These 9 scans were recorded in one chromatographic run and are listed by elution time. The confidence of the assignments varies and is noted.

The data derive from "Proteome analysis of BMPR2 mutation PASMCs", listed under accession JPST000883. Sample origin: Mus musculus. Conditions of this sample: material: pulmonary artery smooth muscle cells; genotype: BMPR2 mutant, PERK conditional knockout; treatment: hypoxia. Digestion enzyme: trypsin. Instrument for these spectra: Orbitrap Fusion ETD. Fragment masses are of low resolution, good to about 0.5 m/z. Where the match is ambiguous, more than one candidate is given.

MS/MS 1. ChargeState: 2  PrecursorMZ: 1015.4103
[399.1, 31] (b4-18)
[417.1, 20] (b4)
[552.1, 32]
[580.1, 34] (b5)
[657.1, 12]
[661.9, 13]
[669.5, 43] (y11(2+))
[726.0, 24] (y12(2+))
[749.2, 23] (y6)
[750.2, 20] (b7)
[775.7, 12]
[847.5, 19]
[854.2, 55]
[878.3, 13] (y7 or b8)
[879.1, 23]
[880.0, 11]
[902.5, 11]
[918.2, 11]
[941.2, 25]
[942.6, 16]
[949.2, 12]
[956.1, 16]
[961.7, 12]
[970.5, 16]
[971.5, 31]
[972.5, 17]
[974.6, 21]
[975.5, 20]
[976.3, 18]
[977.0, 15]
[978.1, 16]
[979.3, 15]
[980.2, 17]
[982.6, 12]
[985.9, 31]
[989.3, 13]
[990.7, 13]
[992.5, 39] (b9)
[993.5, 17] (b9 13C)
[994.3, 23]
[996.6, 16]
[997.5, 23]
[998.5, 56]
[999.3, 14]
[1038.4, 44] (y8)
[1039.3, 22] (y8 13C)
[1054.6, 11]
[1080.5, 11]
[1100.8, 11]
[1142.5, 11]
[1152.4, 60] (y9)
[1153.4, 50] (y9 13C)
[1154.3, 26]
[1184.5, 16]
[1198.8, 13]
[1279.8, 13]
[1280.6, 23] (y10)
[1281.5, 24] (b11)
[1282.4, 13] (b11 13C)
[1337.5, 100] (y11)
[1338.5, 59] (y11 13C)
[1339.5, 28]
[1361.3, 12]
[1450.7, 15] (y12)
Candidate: C[Pyro-carbamidomethyl]ESGYIGKNC[Carbamidomethyl]EC[Carbamidomethyl]QTQGR (likely, 70%)

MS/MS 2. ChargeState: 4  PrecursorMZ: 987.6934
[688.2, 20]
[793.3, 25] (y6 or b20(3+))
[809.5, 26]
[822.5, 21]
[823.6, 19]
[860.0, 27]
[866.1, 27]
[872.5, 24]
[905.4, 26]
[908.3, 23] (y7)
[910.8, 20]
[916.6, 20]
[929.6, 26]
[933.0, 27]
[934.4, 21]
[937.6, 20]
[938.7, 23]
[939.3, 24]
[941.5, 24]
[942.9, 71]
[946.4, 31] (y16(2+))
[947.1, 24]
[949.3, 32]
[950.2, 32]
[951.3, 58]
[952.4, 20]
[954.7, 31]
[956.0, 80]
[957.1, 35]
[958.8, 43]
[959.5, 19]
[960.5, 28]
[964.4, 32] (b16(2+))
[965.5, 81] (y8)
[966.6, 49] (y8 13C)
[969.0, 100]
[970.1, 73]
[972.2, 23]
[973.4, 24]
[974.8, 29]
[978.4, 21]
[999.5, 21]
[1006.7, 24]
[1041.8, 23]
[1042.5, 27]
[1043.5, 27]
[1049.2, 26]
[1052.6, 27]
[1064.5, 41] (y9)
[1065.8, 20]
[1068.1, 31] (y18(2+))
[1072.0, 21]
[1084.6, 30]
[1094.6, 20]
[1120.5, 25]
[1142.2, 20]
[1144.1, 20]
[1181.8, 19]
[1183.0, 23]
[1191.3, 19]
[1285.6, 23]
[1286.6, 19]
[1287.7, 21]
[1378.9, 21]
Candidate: GFNC[Carbamidomethyl]ESKPEPEETC[Carbamidomethyl]FDKYTGNTYKVGDTYERPK picked at isotope +1 (likely, 75%); else GFNC[Carbamidomethyl]ESKPEPEETC[Carbamidomethyl]FDKYTGN[Deamidated]TYKVGDTYERPK (unlikely, 5%)
A deamidated peptide is hard to tell from a heavier isotope of the unmodified one.

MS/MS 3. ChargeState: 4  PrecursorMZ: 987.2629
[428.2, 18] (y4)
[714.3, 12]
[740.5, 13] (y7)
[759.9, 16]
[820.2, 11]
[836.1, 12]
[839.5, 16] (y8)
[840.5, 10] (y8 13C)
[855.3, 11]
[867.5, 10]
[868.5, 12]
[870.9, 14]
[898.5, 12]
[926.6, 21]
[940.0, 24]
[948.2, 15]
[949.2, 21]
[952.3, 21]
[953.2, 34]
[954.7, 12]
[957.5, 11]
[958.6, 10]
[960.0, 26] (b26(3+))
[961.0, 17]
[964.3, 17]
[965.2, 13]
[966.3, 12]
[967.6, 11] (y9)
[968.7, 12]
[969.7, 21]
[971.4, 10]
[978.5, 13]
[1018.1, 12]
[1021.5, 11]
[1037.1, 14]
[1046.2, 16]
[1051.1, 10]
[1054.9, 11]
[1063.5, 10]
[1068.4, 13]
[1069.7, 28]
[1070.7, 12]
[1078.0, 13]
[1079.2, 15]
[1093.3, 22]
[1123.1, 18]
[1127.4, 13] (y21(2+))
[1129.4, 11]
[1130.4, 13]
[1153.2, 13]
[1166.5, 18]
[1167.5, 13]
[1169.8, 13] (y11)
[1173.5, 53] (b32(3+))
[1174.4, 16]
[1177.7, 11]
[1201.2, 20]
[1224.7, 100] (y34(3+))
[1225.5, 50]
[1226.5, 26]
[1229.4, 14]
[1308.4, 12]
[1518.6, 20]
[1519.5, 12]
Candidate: HHAAYVNNLNATEEKYHEALAKGDVTTQVALQPALK picked at isotope +1 (likely, 80%)

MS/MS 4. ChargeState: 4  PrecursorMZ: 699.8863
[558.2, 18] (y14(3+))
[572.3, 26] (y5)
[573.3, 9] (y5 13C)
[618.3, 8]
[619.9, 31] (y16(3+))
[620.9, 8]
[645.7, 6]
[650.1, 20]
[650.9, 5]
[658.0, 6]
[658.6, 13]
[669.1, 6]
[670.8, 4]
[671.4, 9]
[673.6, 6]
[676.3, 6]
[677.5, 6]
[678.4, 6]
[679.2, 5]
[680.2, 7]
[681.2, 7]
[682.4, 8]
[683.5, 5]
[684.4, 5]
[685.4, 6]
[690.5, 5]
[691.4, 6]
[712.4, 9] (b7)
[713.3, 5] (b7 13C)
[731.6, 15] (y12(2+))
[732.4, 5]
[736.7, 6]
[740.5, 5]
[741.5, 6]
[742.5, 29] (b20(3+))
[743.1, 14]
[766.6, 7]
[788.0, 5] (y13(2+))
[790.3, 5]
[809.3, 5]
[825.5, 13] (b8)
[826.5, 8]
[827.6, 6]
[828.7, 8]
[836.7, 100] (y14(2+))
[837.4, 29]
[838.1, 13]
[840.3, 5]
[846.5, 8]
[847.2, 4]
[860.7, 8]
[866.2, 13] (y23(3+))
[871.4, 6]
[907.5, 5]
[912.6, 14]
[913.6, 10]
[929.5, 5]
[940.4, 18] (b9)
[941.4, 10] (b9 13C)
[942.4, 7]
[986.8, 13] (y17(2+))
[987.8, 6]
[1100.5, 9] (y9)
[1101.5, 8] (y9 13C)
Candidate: AENGKLVIN[Deamidated]GKPITIFQERDPTNIK (likely, 65%); else AENGKLVINGKPITIFQERDPTN[Deamidated]IK (unlikely, 10%); else AEN[Deamidated]GKLVINGKPITIFQERDPTNIK (unlikely, 10%); else AENGKLVINGKPITIFQ[Deamidated]ERDPTNIK (unlikely, 10%)
The peaks do not settle the modification site.

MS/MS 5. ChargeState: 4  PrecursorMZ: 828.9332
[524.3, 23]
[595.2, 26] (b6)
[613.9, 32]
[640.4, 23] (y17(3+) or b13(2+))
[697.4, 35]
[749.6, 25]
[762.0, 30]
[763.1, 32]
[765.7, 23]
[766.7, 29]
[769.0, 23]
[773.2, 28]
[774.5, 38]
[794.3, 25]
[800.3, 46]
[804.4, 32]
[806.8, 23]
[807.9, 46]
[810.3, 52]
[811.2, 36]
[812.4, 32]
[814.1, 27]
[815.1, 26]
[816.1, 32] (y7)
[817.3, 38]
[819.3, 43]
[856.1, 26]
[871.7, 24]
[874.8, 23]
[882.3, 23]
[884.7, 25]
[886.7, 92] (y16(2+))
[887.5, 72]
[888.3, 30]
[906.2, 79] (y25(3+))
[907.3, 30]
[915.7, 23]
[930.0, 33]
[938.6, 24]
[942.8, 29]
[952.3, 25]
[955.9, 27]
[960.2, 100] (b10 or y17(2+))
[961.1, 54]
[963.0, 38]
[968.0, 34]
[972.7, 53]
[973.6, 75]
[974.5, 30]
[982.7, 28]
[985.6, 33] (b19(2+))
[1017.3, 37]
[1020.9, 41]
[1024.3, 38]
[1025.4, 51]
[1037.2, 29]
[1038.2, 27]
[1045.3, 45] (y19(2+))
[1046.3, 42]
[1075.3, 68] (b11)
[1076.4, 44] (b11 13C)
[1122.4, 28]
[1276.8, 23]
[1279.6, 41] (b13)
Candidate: IPEALAGPPNDFGLFLSDDDPKKGIWLEAGK picked at isotope +2 (probable, 85%)
Molecular formula: C153H232N36O46
Matched intensity: 25%
Source protein: Talin-1 (Tln1, P26039)
Location: 36-66

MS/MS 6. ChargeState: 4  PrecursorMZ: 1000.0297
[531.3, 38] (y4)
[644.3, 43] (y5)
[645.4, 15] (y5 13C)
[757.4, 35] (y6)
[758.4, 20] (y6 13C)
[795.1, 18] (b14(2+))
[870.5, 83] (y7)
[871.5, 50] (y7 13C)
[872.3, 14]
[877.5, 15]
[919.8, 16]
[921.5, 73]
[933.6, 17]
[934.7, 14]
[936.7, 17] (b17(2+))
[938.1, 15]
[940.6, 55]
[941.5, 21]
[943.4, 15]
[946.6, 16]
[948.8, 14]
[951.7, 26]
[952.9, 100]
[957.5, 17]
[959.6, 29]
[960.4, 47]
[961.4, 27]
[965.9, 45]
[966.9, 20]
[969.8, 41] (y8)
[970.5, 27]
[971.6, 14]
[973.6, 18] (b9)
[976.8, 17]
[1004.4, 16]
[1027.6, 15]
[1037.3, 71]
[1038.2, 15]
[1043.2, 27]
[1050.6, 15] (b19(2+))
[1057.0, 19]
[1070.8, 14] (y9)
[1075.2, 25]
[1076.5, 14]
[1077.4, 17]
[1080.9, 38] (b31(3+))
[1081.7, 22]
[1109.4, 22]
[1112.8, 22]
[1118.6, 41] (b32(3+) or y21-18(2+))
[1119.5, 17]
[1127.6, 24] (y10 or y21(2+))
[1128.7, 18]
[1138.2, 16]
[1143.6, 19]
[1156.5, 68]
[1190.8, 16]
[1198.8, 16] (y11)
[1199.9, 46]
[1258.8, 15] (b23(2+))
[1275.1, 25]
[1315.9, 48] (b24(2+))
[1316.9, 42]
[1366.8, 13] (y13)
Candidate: SLLGKDVLFLKDC[Carbamidomethyl]VGPEVENAC[Carbamidomethyl]ANPAAGTVILLENLR picked at isotope +1 (probable, 85%)
Molecular formula: C175H291N47O55S2
Matched intensity: 33%
Source protein: Phosphoglycerate kinase 1 (Pgk1, P09411)
Location: 87-123

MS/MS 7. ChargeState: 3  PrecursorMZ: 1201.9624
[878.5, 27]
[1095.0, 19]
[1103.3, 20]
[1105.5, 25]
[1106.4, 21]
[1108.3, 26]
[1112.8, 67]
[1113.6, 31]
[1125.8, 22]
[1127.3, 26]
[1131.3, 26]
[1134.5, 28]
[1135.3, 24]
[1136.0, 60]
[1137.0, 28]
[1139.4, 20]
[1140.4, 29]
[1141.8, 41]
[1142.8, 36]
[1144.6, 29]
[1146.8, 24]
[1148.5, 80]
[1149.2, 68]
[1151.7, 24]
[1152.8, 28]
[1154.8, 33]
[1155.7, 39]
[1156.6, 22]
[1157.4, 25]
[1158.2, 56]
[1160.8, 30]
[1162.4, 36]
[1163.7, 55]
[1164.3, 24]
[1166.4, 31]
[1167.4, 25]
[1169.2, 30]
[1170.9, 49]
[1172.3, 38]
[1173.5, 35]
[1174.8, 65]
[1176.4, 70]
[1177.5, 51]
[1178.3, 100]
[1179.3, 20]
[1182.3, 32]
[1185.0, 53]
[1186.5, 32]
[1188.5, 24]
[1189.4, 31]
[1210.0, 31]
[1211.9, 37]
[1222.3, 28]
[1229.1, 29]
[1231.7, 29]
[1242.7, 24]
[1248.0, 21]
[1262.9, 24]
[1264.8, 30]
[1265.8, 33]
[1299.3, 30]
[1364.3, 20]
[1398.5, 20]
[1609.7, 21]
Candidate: unidentified

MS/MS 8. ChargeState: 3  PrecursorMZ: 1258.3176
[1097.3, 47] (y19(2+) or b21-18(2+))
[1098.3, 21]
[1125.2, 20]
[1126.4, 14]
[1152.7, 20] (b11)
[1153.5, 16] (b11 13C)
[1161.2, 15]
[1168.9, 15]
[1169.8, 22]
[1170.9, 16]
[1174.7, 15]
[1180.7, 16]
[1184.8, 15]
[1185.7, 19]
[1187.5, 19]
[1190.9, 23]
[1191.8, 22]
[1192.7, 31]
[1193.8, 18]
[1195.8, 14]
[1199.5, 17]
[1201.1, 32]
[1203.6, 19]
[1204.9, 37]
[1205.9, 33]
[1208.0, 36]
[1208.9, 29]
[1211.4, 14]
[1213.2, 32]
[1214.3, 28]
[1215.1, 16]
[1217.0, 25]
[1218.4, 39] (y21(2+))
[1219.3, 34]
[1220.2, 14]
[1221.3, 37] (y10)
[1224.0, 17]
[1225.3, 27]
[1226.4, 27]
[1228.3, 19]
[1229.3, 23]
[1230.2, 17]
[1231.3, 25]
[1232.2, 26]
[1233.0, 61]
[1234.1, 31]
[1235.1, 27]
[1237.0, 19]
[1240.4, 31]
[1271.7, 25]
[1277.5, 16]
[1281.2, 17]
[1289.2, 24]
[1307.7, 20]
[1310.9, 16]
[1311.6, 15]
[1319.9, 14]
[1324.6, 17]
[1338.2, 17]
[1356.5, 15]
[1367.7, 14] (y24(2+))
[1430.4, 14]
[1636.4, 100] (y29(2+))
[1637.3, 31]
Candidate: ISTSLPVLDLIDAIQPGSINYDLLKTEN[Deamidated]LDDEEK (unlikely, 25%); else ISTSLPVLDLIDAIQPGSIN[Deamidated]YDLLKTENLDDEEK (unlikely, 10%); else ISTSLPVLDLIDAIQ[Deamidated]PGSINYDLLKTENLDDEEK (unlikely, 5%)
The peaks do not settle the modification site.

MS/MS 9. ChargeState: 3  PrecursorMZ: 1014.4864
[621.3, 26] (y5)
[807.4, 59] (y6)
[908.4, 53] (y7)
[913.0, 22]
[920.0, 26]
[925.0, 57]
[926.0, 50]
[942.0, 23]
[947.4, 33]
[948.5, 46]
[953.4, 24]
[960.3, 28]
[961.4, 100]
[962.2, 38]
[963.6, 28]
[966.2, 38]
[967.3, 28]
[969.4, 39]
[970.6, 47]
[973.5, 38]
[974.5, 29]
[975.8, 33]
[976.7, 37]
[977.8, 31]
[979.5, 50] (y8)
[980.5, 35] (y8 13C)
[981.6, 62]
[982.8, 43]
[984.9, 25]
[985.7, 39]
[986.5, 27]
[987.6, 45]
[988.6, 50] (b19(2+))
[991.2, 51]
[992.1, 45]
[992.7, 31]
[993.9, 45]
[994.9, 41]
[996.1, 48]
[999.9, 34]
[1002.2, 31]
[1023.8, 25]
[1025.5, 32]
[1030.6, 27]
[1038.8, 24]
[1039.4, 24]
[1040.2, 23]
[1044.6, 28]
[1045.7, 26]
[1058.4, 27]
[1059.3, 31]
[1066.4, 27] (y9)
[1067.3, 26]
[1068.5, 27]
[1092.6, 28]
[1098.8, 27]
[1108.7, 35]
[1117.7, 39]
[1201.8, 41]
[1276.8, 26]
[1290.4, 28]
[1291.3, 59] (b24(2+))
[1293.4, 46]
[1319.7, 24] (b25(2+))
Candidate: EAFQ[Deamidated]EALAAAGDKLVVVDFSATWC[Carbamidomethyl]GPC[Carbamidomethyl]K (unlikely, 30%); else EAFQEALAAAGDKLVVVDFSATWC[Carbamidomethyl]GPC[Carbamidomethyl]K picked at isotope +1 (unlikely, 10%)
A deamidated peptide is hard to tell from a heavier isotope of the unmodified one.